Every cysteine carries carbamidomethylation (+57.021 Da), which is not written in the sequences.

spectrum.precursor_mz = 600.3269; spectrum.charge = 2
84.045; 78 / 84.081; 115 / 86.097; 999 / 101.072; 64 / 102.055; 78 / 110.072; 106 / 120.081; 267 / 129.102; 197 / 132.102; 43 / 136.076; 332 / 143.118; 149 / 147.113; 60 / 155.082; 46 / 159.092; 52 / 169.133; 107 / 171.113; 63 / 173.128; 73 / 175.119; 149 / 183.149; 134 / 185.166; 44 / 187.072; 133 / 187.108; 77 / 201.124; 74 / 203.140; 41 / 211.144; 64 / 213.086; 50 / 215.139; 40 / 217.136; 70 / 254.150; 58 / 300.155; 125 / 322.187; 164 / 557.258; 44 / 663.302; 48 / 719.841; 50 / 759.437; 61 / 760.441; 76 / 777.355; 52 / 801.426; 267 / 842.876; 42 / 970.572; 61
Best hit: EGIVPGLPDFR - almost certain
Mods: none
Theoretical neutral mass: 1198.6346 Da
Intensity explained: 59%
Protein: cGMP-dependent protein kinase (PANT1444_LOCUS8596, A0A7S0HLR9)
Residues whose order the peaks leave open: E1-G2, P5-D9
Annotated peaks:
84.045	Imm-E-H2O
86.097	Imm-L/I
102.055	a1
120.081	Imm-F
143.118	int(GI-CO)
155.082	int(PG)
171.113	int(GI)
175.119	y1
183.149	int(LP-CO)
187.072	b2
211.144	int(LP)
213.086	int(PD)
254.150	int(VPG)
300.155	b3
322.187	y2
801.426	y7

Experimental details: Source organism: Phaeocystis antarctica. Proteolysis: trypsin. The data come from Q Exactive.